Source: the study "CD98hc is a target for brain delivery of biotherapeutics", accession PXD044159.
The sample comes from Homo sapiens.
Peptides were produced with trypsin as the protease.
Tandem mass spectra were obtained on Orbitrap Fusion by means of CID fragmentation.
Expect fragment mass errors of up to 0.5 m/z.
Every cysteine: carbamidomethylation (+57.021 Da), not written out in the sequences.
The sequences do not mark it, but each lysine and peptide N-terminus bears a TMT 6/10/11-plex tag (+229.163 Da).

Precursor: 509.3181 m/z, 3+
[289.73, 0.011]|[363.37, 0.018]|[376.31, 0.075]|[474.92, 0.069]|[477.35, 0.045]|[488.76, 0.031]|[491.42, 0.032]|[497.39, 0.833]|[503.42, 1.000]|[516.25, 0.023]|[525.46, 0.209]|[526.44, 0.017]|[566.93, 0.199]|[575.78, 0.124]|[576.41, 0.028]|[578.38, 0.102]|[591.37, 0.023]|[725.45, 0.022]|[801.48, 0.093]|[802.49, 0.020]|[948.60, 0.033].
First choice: FLTPLFTTK, probability 99%
Modifications: only the fixed ones; Molecular formula: C69[13C]8H122N12[15N]2O17; Monoisotopic mass: 1524.9321 Da; Mass error: +0.2 ppm; Matched intensity: 68%; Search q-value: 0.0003; Protein: Ammonium transporter Rh type A (RHAG, Q02094)
Annotated peaks:
ion	m/z
y1+	376.31
b6++	474.92
y2+	477.35
precursor-H2O+++	503.42
b7-H2O++	516.25
b7++	525.46
b8-H2O++ or y8-NH3++	566.93
b8++ or y8++	575.78
y3+	578.38
b3+	591.37
y4+	725.45
b5+	801.48
b5+ isotope	802.49
b6+	948.60